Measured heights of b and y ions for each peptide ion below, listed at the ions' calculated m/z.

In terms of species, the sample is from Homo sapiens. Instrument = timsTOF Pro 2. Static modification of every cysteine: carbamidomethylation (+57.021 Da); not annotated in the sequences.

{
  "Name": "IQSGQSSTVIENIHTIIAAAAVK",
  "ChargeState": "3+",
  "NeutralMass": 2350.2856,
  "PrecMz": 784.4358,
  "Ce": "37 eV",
  "mzs": [876.007, 919.523, 1055.579, 1012.063, 459.293, 675.891, 497.806, 781.967, 643.414, 732.433, 530.330, 386.203, 994.604, 1350.774, 756.498, 832.491, 857.545, 1221.731, 388.255, 1463.858, 1107.688, 329.182, 798.405],
  "intensities": [100.0, 64.3, 57.8, 55.6, 41.4, 39.5, 37.6, 33.0, 32.2, 31.9, 25.3, 24.8, 23.7, 23.7, 22.9, 22.9, 22.3, 21.8, 16.9, 14.7, 14.2, 10.1, 10.1],
  "annotation": ["y17^2", "y18^2", "y21^2", "y20^2", "y5", "y13^2", "y10^2", "y15^2", "y7", "y14^2", "y6", "b4", "y10", "y13", "y8", "y16^2", "y9", "y12", "y4", "y14", "y11", "b3", "b15^2"]
}

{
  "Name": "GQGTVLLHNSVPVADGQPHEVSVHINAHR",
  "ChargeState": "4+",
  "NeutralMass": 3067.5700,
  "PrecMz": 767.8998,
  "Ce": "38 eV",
  "mzs": [698.366, 374.204, 1075.048, 497.258, 981.998, 933.472, 649.839, 1257.141, 883.938, 848.419, 467.254, 747.401, 1132.070, 344.156, 610.342, 790.906, 383.215, 1161.612, 1395.724, 1007.527, 933.501, 920.495, 1106.595, 1032.570, 1161.595, 806.452, 1302.716],
  "intensities": [100.0, 92.2, 92.2, 91.6, 89.5, 81.7, 80.3, 78.2, 77.4, 73.9, 73.2, 70.4, 70.4, 64.8, 64.1, 64.1, 55.6, 54.2, 50.7, 49.3, 43.7, 41.6, 35.9, 29.6, 26.0, 19.7, 19.7],
  "annotation": ["y12^2", "y6^2", "y20^2", "y4", "y18^2", "y17^2", "y11^2", "y23^2", "y16^2", "y15^2", "y8^2", "y6", "y21^2", "b4", "y5", "y14^2", "y3", "y10", "y12", "b10", "y8", "b9", "b11", "y9", "b23^2", "b8", "b13"]
}

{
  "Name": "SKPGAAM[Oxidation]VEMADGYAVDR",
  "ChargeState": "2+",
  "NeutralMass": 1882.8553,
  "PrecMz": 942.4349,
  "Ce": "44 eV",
  "mzs": [460.251, 1372.587, 795.363, 512.283, 441.246, 866.400, 997.441, 887.429, 1204.534],
  "intensities": [100.0, 91.4, 84.6, 71.1, 70.2, 67.3, 65.4, 53.9, 43.3],
  "annotation": ["y4", "y12", "y7", "b6", "b5", "y8", "y9", "b9", "b12"]
}

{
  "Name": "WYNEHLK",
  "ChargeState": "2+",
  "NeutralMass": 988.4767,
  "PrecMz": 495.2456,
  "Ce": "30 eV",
  "mzs": [640.341, 803.405, 260.197, 397.256, 464.193, 730.294, 843.378, 526.298, 350.150],
  "intensities": [100.0, 81.2, 58.3, 50.2, 44.9, 36.7, 29.0, 22.9, 14.3],
  "annotation": ["y5", "y6", "y2", "y3", "b3", "b5", "b6", "y4", "b2"]
}

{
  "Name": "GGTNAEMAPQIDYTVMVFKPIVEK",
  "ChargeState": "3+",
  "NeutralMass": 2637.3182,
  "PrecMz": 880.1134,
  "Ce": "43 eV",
  "mzs": [713.456, 727.410, 954.021, 375.224, 1055.060, 841.465, 732.298, 905.495, 1182.092, 989.540, 1262.645, 1132.558, 959.592, 585.361, 860.524, 276.155, 661.261, 1185.521, 1090.633],
  "intensities": [100.0, 80.7, 71.9, 64.5, 60.8, 59.9, 56.2, 53.5, 53.0, 52.1, 52.1, 45.2, 41.5, 37.3, 36.9, 36.4, 31.3, 22.1, 19.4],
  "annotation": ["y6", "y12^2", "y16^2", "y3", "y18^2", "y14^2", "b8", "y15^2", "b22^2", "y17^2", "y22^2", "b21^2", "y8", "y5", "y7", "y2", "b7", "b12", "y9"]
}

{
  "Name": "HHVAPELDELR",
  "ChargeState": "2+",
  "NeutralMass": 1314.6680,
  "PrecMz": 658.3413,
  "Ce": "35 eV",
  "mzs": [942.489, 871.452, 1041.557, 445.231, 645.357, 374.194, 671.326, 532.273, 1178.616, 275.125, 1028.480, 899.437],
  "intensities": [100.0, 76.3, 57.6, 52.7, 50.9, 39.3, 35.3, 33.5, 28.6, 25.9, 24.5, 19.2],
  "annotation": ["y8", "y7", "y9", "b4", "y5", "b3", "b6", "y4", "y10", "b2", "b9", "b8"]
}

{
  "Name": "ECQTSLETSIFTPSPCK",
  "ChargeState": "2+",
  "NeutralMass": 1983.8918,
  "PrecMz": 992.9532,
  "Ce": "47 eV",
  "mzs": [588.281, 418.139, 491.228, 1466.720, 519.187, 404.196, 689.329, 848.345, 606.219, 949.481, 307.143, 836.397, 1137.561, 1379.688, 1266.604],
  "intensities": [100.0, 97.8, 97.8, 88.4, 80.4, 70.3, 65.9, 60.9, 58.7, 58.0, 55.8, 55.1, 52.2, 48.6, 18.1],
  "annotation": ["y5", "b3", "y4", "y13", "b4", "y3", "y6", "b7", "b5", "y8", "y2", "y7", "y10", "y12", "y11"]
}

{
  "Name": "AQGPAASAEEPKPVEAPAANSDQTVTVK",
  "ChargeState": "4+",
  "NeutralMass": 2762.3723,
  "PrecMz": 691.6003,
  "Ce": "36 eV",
  "mzs": [615.820, 354.177, 496.251, 851.426, 675.404, 583.283, 715.860, 877.463, 912.406, 790.430, 783.363, 767.381, 1137.553, 547.345, 654.321, 991.505, 347.229, 1062.543, 987.482],
  "intensities": [100.0, 88.4, 60.8, 52.4, 51.9, 51.3, 47.6, 46.0, 44.4, 42.3, 41.8, 40.7, 38.6, 37.0, 36.0, 30.2, 28.6, 27.5, 27.0],
  "annotation": ["y12^2", "b4", "b6", "b18^2", "y6", "b7", "y14^2", "y8", "b10", "y7", "b9", "b16^2", "b12", "y5", "b8", "y9", "y3", "y10", "b21^2"]
}

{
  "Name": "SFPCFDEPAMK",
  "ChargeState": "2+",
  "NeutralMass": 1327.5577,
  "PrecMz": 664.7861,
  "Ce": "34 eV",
  "mzs": [446.243, 575.286, 1094.464, 837.381, 690.313, 997.412],
  "intensities": [100.0, 66.7, 50.0, 37.7, 32.5, 19.0],
  "annotation": ["y4", "y5", "y9", "y7", "y6", "y8"]
}

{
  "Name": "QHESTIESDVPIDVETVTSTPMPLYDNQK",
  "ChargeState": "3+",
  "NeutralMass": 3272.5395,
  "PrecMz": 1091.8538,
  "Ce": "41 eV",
  "mzs": [940.450, 696.331, 697.835, 877.441, 775.870, 1105.535, 504.241, 667.305, 1027.433, 1124.064],
  "intensities": [100.0, 87.1, 84.9, 79.5, 78.8, 78.8, 63.6, 50.8, 45.5, 6.8],
  "annotation": ["b17^2", "b6", "y12^2", "y7", "b14^2", "y9", "y4", "y5", "b9", "y20^2"]
}

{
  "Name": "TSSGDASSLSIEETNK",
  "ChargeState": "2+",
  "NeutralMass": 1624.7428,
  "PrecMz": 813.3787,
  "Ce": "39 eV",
  "mzs": [733.373, 820.405, 491.246, 606.237, 362.203, 620.289, 1020.521, 519.205, 1350.638, 933.489, 1107.553, 1178.590, 1135.511, 448.167, 1437.670, 893.385, 806.353],
  "intensities": [100.0, 94.7, 75.1, 73.6, 73.2, 72.1, 64.2, 56.2, 49.0, 47.6, 35.5, 27.2, 26.8, 25.7, 23.8, 22.6, 10.9],
  "annotation": ["y6", "y7", "y4", "b7", "y3", "y5", "y9", "b6", "y13", "y8", "y10", "y11", "b12", "b5", "y14", "b10", "b9"]
}

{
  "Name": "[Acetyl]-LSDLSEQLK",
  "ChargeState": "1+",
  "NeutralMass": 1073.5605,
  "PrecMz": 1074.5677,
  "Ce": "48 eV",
  "mzs": [388.255, 815.378, 604.330, 558.277, 687.320, 517.298],
  "intensities": [100.0, 84.5, 64.9, 51.2, 43.5, 41.1],
  "annotation": ["y3", "b7", "y5", "b5", "b6", "y4"]
}